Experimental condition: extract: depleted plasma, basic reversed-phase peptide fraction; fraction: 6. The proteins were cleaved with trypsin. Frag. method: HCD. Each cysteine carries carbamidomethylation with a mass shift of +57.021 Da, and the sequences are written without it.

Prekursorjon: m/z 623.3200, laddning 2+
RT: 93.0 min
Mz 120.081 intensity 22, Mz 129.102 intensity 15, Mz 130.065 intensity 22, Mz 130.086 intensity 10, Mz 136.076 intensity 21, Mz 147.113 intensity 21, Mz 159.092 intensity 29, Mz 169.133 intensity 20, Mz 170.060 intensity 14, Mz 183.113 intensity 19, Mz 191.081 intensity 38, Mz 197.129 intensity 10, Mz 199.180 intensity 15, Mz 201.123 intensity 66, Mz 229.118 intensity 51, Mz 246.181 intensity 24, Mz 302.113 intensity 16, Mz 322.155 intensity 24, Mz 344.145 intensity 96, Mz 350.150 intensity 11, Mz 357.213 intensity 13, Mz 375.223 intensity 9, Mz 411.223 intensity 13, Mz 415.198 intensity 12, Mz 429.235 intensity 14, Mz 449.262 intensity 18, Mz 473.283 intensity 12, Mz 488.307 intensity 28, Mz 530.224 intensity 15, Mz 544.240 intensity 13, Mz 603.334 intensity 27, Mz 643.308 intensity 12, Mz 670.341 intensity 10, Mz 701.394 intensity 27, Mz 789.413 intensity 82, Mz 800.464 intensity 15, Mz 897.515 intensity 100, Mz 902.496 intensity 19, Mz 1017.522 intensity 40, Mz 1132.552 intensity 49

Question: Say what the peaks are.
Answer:
147.11  y1
246.18  y2
375.22  y3
488.31  y4
603.33  y5
789.41  y6
902.50  y7
1017.52  y8
1132.55  y9
229.12  b2
344.15  b3
643.31  b5
129.10  y1-H2O
130.09  y1-NH3
357.21  y3-H2O
201.12  a2
302.11  WN(+0.98) internal
415.20  DIW internal
530.22  DDIW internal
544.24  WN(+0.98)LE internal
159.09  W immonium

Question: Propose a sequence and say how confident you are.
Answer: IDDIWN(+0.98)LEVK
Match confidence: 0.99

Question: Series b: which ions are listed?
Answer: b2, b3 and b5.

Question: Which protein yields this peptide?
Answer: Apolipoprotein B-100 (APOB, P04114), residues 3538 to 3547.

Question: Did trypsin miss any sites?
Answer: No.